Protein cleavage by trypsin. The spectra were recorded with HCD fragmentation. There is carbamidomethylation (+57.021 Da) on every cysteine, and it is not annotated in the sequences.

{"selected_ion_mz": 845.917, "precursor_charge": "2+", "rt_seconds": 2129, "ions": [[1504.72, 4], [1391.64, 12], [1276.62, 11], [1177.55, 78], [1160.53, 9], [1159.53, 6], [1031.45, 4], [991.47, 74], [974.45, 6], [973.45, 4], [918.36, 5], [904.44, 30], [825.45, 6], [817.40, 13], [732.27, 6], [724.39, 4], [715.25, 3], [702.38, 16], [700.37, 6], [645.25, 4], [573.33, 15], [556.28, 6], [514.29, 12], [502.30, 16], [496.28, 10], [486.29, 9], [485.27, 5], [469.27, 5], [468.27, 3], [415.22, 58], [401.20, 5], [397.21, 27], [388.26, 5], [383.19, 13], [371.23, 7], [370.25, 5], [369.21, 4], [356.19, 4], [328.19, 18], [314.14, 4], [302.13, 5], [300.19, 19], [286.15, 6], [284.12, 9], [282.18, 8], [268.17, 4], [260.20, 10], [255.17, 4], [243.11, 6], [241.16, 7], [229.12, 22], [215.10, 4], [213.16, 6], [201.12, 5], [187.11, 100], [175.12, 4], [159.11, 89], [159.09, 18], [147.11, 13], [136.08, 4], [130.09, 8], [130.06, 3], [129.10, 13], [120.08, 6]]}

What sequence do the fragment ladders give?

Since the precursor at m/z 845.917 has charge 2+, its neutral mass is 1689.819 Da.

Beginning at water plus a proton (19.018), read the y ions from the C-terminus:
y1 147.11: +128.09 = K
y2 260.20: +113.09 = L/I
y3 388.26: +128.06 = Q
y4 502.30: +114.04 = N
y5 573.33: +71.03 = A
y6 702.38: +129.05 = E
y7 817.40: +115.02 = D
y8 904.44: +87.04 = S
y9 991.47: +87.03 = S
y10 1177.55: +186.08 = W
y11 1276.62: +99.07 = V
y12 1391.64: +115.02 = D
y13 1504.72: +113.08 = L/I
From the final y ion to the full peptide (MH+): 186.11 = possibly S + V (order not shown)

b series, reading in from the N-terminus, initial value a proton (1.007):
b2 187.11: +186.10 = possibly S + V (order not shown)
b3 300.19: +113.08 = L/I
b4 415.22: +115.03 = D
b5 514.29: +99.07 = V
b6 700.37: +186.08 = W

So far the sequence reads (186.10 Da)LDVWSSDEANQLK, with masses in place of the unread parts. L stands for leucine or isoleucine, which have the same mass.

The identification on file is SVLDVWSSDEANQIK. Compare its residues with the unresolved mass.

- SV: calculated 186.100, observed 186.10
The peptide's calculated mass is 1689.821 Da.

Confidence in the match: 99%
What each peak is:
- y1, 147.11
- y2, 260.20
- y3, 388.26
- y4, 502.30
- y5, 573.33
- y6, 702.38
- y7, 817.40
- y8, 904.44
- y9, 991.47
- y10, 1177.55
- y11, 1276.62
- y12, 1391.64
- y13, 1504.72
- b2, 187.11
- b3, 300.19
- b4, 415.22
- b5, 514.29
- b6, 700.37
- y1-H2O, 129.10
- y1-NH3, 130.09
- y3-H2O, 370.25
- y3-NH3, 371.23
- y4-NH3, 485.27
- y9-H2O, 973.45
- y9-NH3, 974.45
- y10-H2O, 1159.53
- y10-NH3, 1160.53
- b3-H2O, 282.18
- b4-H2O, 397.21
- b5-H2O, 496.28
- a2, 159.11
- a5, 486.29
- internal-LD-CO, 201.12
- internal-VL, 213.16
- internal-DV, 215.10
- internal-LD, 229.12
- internal-NQ, 243.11
- internal-ANQ, 314.14
- internal-VLD, 328.19
- immonium W, 159.09